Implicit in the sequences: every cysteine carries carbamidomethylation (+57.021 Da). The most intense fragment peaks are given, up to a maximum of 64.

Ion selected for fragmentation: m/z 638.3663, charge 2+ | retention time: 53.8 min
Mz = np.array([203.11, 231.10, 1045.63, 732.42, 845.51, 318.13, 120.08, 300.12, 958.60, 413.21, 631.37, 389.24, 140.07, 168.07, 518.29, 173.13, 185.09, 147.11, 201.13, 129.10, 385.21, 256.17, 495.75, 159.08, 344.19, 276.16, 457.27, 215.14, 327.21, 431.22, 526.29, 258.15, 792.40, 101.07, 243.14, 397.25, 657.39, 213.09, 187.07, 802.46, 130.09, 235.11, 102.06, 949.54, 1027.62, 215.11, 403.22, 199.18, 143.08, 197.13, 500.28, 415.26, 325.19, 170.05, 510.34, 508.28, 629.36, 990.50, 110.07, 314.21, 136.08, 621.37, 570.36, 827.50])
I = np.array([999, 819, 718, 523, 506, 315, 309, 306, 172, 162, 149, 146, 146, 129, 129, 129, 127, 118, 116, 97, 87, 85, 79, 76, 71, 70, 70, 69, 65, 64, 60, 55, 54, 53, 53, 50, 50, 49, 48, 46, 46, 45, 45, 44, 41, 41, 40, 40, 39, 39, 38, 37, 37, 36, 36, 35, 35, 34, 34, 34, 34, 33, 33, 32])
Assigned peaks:
203.11 → a2+
231.10 → b2+
1045.63 → y9+
732.42 → y6+
845.51 → y7+
318.13 → b3+
300.12 → b3-H2O+
958.60 → y8+
413.21 → b4-H2O+
631.37 → y5+
389.24 → y3+
518.29 → y4+
173.13 → internal-SL-CO
147.11 → y1+
201.13 → internal-SL
129.10 → y1-H2O+
344.19 → internal-TLE
276.16 → y2+
457.27 → internal-LTLE
215.14 → internal-LT
431.22 → b4+
526.29 → b5-H2O+
258.15 → y2-H2O+
243.14 → internal-LE
213.09 → b2-H2O+
130.09 → y1-NH3+
102.06 → Imm-E
1027.62 → y9-H2O+
403.22 → a4+
197.13 → internal-LT-H2O
500.28 → y4-H2O+
415.26 → internal-SLLT
629.36 → p-H2O++
314.21 → internal-SLL
827.50 → y7-H2O+
Sequence: TESLLTLELEK, very high, 99%
Modified residues: none; Calculated monoisotopic mass: 1274.6969 Da; Matched intensity: 77%; Protein's organism: Carnobacterium divergens; Neutral mass: 1274.718 Da; Order taken from the database: T1-E2

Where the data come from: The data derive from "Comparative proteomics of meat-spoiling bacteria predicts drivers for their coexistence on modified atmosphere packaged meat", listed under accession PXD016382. Recorded for this sample: material: bacterial cells; medium: meat simulation medium; time: exponential growth phase. Digestion protease: trypsin. MS/MS on Q Exactive HF-X, fragmentation by HCD.